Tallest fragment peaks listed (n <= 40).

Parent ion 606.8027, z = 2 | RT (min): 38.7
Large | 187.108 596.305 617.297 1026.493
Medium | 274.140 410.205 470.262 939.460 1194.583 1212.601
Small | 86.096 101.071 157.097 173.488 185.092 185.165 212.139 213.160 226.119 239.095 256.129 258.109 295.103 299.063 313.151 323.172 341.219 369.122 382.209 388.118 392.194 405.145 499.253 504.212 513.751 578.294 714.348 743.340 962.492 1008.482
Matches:
1. IVQEM(+15.99)PPQSPA: 99%
Mods: oxidation on M5
Monoisotopic mass: 1211.5856 Da
Mass error: +4.3 ppm
Neutral mass: 1211.591 Da
Order not shown by the fragments: I1-V2, P7-Q8, P10-A11
Fragment matches: y6 (596.31), b5 (617.30), b9 (1026.49), y2 (187.11), parent (1212.60), b8 (939.46), y3 (274.14), PPQS internal (410.21), b4 (470.26), PPQ internal (323.17), a2 (185.17), b9-H2O (1008.48), QEM(+15.99) internal (405.15), b9-CH4SO (962.49), y6-H2O (578.29), PQS internal (313.15), b3 (341.22), QE internal (258.11), VQEM(+15.99) internal (504.21), Imm-L/I (86.10), SP internal (185.09), b2 (213.16), PQ internal (226.12), SP-CO internal (157.10), Imm-Q (101.07), y7 (743.34), y3-H2O (256.13), y5 (499.25), b6 (714.35)

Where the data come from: The specimen is from Homo sapiens. The study characterises the HLA class I immunopeptidome of an Ewing sarcoma cell line expressing HLA-A*02:01 to find presented epitopes of the tumour-associated antigen LOXHD1. Cells were analysed before and after interferon gamma exposure, and the eluted peptides were fractionated into pools before LC-MS. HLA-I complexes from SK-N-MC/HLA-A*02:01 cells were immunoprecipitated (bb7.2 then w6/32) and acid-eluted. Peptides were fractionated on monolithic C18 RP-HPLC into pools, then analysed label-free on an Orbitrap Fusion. Experimental condition: run type: fraction series; strain: SK-N-MC expressing HLA-A*02:01; material: cells; health: Ewing sarcoma; treatment: untreated; extract: HLA class I peptides (bb7.2 immunoprecipitation); fraction: 1. Proteolytic digestion was not part of the sample preparation. The peptides were measured on Orbitrap Fusion.